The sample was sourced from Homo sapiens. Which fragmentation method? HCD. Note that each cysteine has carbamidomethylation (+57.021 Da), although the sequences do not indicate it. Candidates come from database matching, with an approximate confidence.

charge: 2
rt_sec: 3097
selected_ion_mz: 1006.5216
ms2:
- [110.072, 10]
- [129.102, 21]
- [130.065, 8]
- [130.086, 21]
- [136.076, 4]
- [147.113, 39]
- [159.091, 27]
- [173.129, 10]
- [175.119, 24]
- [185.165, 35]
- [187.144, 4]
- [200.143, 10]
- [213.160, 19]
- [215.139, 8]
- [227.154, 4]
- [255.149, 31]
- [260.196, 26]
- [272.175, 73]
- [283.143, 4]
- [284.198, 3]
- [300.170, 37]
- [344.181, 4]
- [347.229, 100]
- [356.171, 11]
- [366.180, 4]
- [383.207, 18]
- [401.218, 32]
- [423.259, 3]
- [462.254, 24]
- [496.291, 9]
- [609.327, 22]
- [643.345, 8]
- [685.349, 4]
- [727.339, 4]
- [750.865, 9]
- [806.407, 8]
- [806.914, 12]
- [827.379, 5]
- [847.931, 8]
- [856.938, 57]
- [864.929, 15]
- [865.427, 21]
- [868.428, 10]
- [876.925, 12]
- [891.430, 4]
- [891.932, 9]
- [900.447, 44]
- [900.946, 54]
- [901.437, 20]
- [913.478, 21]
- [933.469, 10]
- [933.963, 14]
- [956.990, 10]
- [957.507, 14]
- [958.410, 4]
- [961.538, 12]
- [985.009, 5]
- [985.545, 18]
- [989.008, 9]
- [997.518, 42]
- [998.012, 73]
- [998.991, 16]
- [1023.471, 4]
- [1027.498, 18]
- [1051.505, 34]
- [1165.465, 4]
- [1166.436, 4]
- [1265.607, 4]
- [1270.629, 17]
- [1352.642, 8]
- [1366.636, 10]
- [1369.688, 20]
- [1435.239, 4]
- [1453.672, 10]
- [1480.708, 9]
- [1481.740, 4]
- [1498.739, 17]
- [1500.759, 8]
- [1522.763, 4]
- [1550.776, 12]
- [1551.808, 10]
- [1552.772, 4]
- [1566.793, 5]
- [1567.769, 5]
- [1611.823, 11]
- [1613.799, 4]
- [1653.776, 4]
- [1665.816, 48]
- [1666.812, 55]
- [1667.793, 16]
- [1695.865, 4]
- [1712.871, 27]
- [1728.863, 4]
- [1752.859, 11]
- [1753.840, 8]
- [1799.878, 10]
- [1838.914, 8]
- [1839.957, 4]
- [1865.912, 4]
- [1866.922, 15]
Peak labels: y11+ (1369.69) | y11++ (685.35) | y12+ (1498.74) | y13+ (1611.82) | y13++ (806.41) | y14+ (1712.87) | y14++ (856.94) | y15+ (1799.88) | y15++ (900.45) | y16++ (956.99) | b2+ (213.16) | b15+ (1752.86) | y11-NH3+ (1352.64) | y12-H2O+ (1480.71) | y14-H2O++ (847.93) | y15-H2O++ (891.43) | y15-NH3++ (891.93) | b12-NH3++ (643.35) | b15-NH3++ (868.43) | a2+ (185.17) | parent-H2O++ (997.52) | parent-NH3++ (998.01) | internal TLE (344.18) | imm(Y) (136.08) | imm(W) (159.09) | y13++ 13C (806.91) | y15++ 13C (900.95)
Ranking:
1. VLSTLEKLTADMWTYIQ (90%)
Elemental formula: C92H146N20O28S
Calculated mass: 2011.0336 Da
Precursor error: -2.5 ppm
Matched intensity: 33%
Observed mass: 2011.029 Da